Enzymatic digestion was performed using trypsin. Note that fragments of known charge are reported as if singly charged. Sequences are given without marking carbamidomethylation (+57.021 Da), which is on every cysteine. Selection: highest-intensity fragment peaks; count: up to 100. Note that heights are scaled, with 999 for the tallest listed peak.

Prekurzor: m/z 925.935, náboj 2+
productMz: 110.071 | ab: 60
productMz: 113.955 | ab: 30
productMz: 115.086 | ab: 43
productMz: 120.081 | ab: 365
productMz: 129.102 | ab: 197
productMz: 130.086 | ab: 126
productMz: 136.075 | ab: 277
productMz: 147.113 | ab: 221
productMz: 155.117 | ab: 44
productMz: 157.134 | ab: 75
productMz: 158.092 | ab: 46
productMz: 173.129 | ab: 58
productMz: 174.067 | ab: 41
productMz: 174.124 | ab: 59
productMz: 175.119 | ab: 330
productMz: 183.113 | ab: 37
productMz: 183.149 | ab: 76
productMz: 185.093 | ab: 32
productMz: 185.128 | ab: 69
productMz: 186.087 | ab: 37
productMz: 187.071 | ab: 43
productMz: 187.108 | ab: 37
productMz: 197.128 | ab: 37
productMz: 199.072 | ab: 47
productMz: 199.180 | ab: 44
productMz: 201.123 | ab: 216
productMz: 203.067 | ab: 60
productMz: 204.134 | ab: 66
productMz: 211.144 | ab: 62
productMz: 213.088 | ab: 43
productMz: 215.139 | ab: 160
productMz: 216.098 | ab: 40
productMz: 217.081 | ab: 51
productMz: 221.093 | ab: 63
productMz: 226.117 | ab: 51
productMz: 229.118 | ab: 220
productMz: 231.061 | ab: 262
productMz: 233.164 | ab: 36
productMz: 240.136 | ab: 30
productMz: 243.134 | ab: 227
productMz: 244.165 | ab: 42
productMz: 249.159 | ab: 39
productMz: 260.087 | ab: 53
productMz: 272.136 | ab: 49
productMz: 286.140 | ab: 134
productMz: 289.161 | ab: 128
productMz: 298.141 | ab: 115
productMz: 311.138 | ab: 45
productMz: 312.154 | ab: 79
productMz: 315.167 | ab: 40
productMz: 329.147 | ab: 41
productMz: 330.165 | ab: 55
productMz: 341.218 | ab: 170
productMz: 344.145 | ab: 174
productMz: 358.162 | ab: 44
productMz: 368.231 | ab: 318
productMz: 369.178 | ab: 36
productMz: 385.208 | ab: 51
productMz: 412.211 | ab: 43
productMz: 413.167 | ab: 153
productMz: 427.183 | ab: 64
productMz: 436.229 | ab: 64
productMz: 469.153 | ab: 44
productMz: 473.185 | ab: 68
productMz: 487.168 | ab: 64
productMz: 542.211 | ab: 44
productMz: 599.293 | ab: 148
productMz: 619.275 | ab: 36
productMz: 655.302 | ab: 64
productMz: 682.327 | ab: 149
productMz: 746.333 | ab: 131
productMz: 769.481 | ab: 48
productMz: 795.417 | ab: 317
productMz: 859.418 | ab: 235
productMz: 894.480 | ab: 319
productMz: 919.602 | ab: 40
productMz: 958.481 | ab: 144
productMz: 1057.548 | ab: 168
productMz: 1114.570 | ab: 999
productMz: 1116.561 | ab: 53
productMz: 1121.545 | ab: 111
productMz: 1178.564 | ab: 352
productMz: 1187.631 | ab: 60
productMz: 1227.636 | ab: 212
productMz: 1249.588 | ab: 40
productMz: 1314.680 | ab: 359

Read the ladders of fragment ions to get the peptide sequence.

The neutral mass of the precursor (m/z 925.935, 2+) is 1849.855 Da.

For the y series, read from the C-terminus and start from water plus a proton (19.018):
y1 175.119: +156.101 = R
y2 289.161: +114.042 = N
y3 436.229: +147.068 = F
y4 599.293: +163.064 = Y
y5 746.333: +147.040 = M(+15.99)
y6 859.418: +113.085 = L/I
y7 958.481: +99.063 = V
y8 1121.545: +163.064 = Y
y9 1178.564: +57.019 = G
From the last y ion to the intact peptide (MH+): 672.30 = residues left unassigned

b ladder, read from the N-terminal end, beginning with a proton (1.007):
b2 231.061: +230.054 = tentatively D + D
b3 344.145: +113.084 = L/I
b4 473.185: +129.040 = E

Joining the ladders at b 473.185 and y 1178.564: 200.12 = a gap, perhaps L/I + S, or T + V

Reading, N- to C-terminus: (230.054 Da)LE(200.12 Da)GYVLM(ox)YFNR (unresolved stretches are given as masses). L stands for leucine or isoleucine, which have the same mass.

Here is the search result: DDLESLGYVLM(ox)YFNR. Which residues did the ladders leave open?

DD weighs 230.054, for the gap of 230.054.
SL weighs 200.116, for the gap of 200.12.
Peptide mass: 1849.856 Da (calculated).

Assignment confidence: almost certain
Labelled peaks:
ion	m/z
imm(F)	120.081
imm(Y)	136.075
y1-NH3	158.092
y1	175.119
a2	203.067
b2	231.061
y2-NH3	272.136
y2	289.161
int. LES-H2O	312.154
int. LES	330.165
b3	344.145
int. DLE	358.162
y3	436.229
b4	473.185
b5-H2O	542.211
y4	599.293
y5-CH4SO	682.327
y5	746.333
y6-CH4SO	795.417
y6	859.418
y7-CH4SO	894.480
y7	958.481
y8-CH4SO	1057.548
y9-CH4SO	1114.570
y8	1121.545
y9	1178.564
y11-CH4SO	1314.680